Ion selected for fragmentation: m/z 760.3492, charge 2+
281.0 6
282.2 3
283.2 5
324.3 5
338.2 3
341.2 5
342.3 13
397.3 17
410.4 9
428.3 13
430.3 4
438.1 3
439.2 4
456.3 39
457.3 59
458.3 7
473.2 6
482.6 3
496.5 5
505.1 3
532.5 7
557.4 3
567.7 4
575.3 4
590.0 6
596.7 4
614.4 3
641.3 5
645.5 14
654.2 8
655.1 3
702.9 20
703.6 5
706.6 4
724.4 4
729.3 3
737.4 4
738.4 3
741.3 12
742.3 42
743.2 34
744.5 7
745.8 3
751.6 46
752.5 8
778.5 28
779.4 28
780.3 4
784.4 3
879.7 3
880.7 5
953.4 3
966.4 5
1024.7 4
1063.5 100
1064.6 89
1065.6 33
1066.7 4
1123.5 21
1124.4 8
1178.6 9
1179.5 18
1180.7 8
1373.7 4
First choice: DPQ(+0.98)DPSTPNAVSYK
Conf.: possible, 55%
Lower-ranked matches: DPQDPSTPN(+0.98)AVSYK (unlikely, 30%)
These differ only in where the modification sits.
Measured neutral mass: 1518.684 Da
Labelled peaks for the leading candidate: b3-H2O = 324.3; b3 = 342.3; y3 = 397.3; b4-H2O = 439.2; b4 = 457.3; b4 13C = 458.3; y4 = 496.5; y10++ = 532.5; y11++ = 590.0; b6 = 641.3; y12-H2O++ = 645.5; y13++ = 702.9; b7-H2O = 724.4; b7 = 742.3; precursor-H2O++ = 751.6; y7 = 778.5; b9 = 953.4; y10 = 1063.5; b11 = 1123.5; b11 13C = 1124.4; y11 = 1178.6; b13 = 1373.7

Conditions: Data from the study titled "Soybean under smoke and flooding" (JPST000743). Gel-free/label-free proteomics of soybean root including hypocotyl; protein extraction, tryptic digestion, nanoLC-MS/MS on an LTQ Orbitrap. Experimental condition: organism: Glycine max. The enzyme used for digestion was trypsin. Note that the instrument was LTQ Orbitrap. Fragment m/z values are accurate only to about 0.5.